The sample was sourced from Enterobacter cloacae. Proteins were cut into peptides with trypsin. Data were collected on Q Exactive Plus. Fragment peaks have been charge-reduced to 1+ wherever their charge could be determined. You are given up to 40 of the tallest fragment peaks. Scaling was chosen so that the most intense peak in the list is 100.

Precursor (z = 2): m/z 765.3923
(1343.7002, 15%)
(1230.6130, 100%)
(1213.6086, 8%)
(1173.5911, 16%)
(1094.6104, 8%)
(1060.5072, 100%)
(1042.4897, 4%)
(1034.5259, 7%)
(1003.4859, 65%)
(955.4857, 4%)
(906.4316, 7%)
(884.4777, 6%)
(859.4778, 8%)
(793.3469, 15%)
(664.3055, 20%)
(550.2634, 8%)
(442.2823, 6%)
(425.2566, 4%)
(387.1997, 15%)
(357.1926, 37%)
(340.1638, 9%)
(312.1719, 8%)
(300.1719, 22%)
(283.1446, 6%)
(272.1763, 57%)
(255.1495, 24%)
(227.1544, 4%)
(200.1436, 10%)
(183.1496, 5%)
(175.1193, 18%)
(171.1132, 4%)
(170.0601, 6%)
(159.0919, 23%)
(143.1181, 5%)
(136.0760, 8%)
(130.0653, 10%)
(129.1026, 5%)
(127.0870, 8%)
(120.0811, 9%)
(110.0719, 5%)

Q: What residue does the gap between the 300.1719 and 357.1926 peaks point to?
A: The step is 57.0207; glycine (G) has residue mass 57.0215 and matches it.

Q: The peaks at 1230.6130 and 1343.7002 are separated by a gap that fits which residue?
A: The residue mass of leucine or isoleucine (L/I) is 113.0841, which matches the gap of 113.0872.

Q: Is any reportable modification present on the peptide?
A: No, none to report.

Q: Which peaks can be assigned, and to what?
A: y1 175.1193 | y3 387.1997 | y4 550.2634 | y5 664.3055 | y6 793.3469 | y7 906.4316 | y8 1003.4859 | y9 1060.5072 | y10 1173.5911 | y11 1230.6130 | y12 1343.7002 | b2 300.1719 | b3 357.1926 | y9-H2O 1042.4897 | a2 272.1763 | internal LG-CO 143.1181 | internal LG 171.1132 | Imm-Y 136.0760 | Imm-W 159.0919

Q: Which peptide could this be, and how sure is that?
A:
  WLGLGPLENYPDR (high)

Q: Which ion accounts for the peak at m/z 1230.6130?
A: The peak at m/z 1230.6130 is the ion y11, which here means the last 11 residues (GLGPLENYPDR), charge 1+.

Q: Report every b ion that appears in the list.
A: b2 and b3.